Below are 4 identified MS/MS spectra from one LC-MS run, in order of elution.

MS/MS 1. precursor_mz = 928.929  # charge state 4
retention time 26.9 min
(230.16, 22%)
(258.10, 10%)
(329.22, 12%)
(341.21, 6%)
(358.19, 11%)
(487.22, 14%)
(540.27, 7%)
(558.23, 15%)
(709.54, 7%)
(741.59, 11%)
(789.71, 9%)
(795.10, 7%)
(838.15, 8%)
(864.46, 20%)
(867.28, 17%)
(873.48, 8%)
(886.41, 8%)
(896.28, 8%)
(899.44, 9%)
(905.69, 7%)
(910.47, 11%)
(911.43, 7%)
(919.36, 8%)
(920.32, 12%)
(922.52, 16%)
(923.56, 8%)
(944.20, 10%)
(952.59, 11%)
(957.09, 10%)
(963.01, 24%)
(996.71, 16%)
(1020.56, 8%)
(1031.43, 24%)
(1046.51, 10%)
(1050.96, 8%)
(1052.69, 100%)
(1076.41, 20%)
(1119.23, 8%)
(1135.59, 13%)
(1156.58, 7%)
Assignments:
  899.44 y8
  1156.58 y11 +GLS
  741.59 y14^2+ +THS
  952.59 y18^2+
  1135.59 y22^2+
  873.48 y25^3+ +LPH
  963.01 y28^3+ +GPD
  996.71 y29^3+ +T
  1052.69 y31^3+ +PA
  1076.41 y32^3+ +A
  1119.23 y33^3+ +E
  230.16 b2 +TQ
  358.19 b3 +Q
  487.22 b4 +E
  558.23 b5 +A
  258.10 y2-H2O
  341.21 b3-NH3
  540.27 b5-H2O
Peptide call: TQQEAPATGPDLPHPGPDGHLDTHSGLSSNSSM(+15.99)TTR (probable, 90%)
Molecular formula: C152H238N48O59S
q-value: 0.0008

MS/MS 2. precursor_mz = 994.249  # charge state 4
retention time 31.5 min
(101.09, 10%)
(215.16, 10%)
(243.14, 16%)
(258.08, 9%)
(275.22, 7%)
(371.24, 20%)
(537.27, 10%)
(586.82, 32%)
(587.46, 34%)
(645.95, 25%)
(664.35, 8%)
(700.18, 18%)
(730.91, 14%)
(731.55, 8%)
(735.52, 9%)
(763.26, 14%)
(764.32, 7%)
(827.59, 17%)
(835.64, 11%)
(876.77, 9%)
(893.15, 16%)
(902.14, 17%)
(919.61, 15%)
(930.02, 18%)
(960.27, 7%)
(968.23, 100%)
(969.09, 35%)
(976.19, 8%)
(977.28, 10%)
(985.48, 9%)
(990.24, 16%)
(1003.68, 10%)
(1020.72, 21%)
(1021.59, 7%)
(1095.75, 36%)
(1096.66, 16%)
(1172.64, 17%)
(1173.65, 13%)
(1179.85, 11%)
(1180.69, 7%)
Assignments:
  275.22 y2 +QK
  664.35 y5 +LFE
  1172.64 y10
  586.82 y10^2+
  700.18 y12^2+ +PE
  735.52 y13^2+ +A
  827.59 y15^2+ +PS
  968.23 y18^2+ +PPS
  645.95 y18^3+
  1003.68 y19^2+ +A
  1095.75 y21^2+ +PS
  730.91 y21^3+
  1179.85 y23^2+ +PA
  876.77 y26^3+ +PTA
  243.14 b2 +LE
  371.24 b3 +Q
  893.15 b16^2+
  985.48 b18^2+ +PS
  1020.72 b19^2+ +A
  258.08 y2-NH3
  976.19 b18-H2O^2+
  215.16 a2
  919.61 y17^2+ or y27^3+
  1173.65 y10 isotope
Peptide call: LEQPEEDKYSKPTAPAPSAPPSPSAPEPPKADLFEQK (probable, 90%)
Molecular formula: C178H273N43O60
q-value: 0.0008

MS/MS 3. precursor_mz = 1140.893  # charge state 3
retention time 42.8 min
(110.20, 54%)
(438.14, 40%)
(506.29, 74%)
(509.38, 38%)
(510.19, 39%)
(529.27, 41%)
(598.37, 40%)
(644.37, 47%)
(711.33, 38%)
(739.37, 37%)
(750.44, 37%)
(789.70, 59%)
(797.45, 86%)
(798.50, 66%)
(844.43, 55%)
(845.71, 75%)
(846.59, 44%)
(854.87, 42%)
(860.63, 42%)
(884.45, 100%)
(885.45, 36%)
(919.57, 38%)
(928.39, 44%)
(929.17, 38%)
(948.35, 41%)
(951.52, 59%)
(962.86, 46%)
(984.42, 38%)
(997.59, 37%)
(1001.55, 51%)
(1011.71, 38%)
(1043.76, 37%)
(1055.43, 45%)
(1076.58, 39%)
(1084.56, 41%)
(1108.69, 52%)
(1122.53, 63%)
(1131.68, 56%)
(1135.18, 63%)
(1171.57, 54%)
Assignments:
  797.45 y7
  884.45 y8 +S
  997.59 y9 +L
  1084.56 y10 +S
  1171.57 y11 +S
  644.37 b6
  844.43 b8 +LS
  854.87 b16^2+
  928.39 b17^2+ +F
  739.37 b7-H2O
  711.33 b13^2+ or y13^2+
  1135.18 prec-H2O^3+
  110.20 Imm-H
  885.45 y8 isotope
Peptide call: NSFAHSLSPTLEHSSLFSGSYSSLSPNPLNSR (probable, 90%)
Molecular formula: C149H226N42O51
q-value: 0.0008

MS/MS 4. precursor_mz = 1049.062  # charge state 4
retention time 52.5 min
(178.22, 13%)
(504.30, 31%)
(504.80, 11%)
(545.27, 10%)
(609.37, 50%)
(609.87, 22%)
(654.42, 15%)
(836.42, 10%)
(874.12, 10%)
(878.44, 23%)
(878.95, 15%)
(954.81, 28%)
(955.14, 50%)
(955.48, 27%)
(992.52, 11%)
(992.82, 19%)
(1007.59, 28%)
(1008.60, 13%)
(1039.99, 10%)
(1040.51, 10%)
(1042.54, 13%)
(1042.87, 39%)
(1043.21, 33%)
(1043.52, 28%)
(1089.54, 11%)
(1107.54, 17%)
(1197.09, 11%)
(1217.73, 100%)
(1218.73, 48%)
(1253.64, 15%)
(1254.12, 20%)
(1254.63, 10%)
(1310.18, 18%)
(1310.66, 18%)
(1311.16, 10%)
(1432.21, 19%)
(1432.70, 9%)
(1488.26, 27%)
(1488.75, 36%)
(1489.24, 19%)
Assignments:
  654.42 y6
  1007.59 y10
  504.30 y10^2+
  1217.73 y12 +PL
  609.37 y12^2+
  1107.54 b10
  1039.99 b19^2+
  1197.09 b22^2+ +SNI
  1253.64 b23^2+ +L
  1310.66 b24^2+ +I
  874.12 b24^3+
  955.14 b26^3+ +QD
  1488.26 b27^2+ +I
  992.82 b27^3+
  1089.54 b10-H2O
  836.42 y8-NH3 or b23^3+
  1008.60 y10 isotope
  1218.73 y12 isotope
Peptide call: NAQHVEVESIPLPDM(+15.99)PHAPSNILIQDIPLPGAQPPSILK with an M+1 precursor (probable, 90%)
Molecular formula: C188H303N49O57S

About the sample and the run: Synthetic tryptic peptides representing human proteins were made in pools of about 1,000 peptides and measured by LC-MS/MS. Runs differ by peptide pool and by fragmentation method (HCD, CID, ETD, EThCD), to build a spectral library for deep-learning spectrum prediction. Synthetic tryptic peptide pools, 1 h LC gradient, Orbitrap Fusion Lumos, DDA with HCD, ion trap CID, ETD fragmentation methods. Fragmentation: HCD. Low-resolution MS/MS; allow 0.5 m/z on fragment masses. These are synthetic peptides, not a digest.